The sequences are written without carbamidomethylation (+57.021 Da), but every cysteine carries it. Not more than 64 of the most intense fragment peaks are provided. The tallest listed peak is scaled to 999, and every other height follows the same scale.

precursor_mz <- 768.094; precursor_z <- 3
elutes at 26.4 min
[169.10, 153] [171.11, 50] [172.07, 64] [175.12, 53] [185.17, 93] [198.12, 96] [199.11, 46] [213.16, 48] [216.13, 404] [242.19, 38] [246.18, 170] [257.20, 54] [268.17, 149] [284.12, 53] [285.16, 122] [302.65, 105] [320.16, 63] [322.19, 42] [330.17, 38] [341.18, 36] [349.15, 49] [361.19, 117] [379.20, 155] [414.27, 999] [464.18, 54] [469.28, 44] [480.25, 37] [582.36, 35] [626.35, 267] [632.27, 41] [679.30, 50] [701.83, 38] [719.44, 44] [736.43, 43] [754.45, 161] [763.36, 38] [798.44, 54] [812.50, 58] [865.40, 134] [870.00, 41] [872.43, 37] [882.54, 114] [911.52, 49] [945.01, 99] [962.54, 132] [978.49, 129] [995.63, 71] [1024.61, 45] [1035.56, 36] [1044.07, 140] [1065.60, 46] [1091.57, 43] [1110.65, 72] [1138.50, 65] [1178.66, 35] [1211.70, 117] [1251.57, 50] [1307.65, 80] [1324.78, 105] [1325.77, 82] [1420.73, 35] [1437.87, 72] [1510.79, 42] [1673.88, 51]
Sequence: SKYGQDSVILTDIKKPDPAVK (firm)
Chemical formula: C103H172N26O33; Monoisotopic mass: 2301.2580 Da; Intensity explained: 79%; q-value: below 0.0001; From protein: L-threonine 3-dehydrogenase, mitochondrial (EmuJ_000511900, A0A068Y017); Protein positions: 63-83; Measured neutral mass: 2301.260 Da; Residues whose order the peaks leave open: S1-K2, G4-Q5, D6-V8, P16-D17, P18-A19, V20-K21
Labelled peaks: y2 246.18, y4 414.27, y6 626.35, y7 754.45, y8 882.54, y9 995.63, y10 1110.65, y11 1211.70, y12 1324.78, y13 1437.87, y13 2+ 719.44, y16 2+ 870.00, y18 2+ 962.54, y19 2+ 1044.07, b2 216.13, b3 379.20, b8 865.40, b9 978.49, b10 1091.57, b12 1307.65, b13 1420.73, b17 2+ 945.01, y7-H2O 736.43, y19-NH3 2+ 1035.56, b2-H2O 198.12, b2-NH3 199.11, b3-H2O 361.19, PA internal 169.10, AV internal 171.11, VI-CO internal 185.17, VI internal 213.16, IK internal 242.19, KK internal 257.20, PAV internal 268.17, DPA internal 284.12, LTD internal 330.17, KPD internal 341.18, YGQ internal 349.15, YGQD internal 464.18, KKPD internal 469.28, PDPAV internal 480.25

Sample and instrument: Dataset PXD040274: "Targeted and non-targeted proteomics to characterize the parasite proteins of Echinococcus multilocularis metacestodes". The sample under study is from Echinococcus multilocularis. Recorded for this sample: material: metacestode vesicle tissue; method: nanoLC C18, Q Exactive, data-dependent label-free. The digesting enzyme was trypsin. Peptides were fragmented with HCD.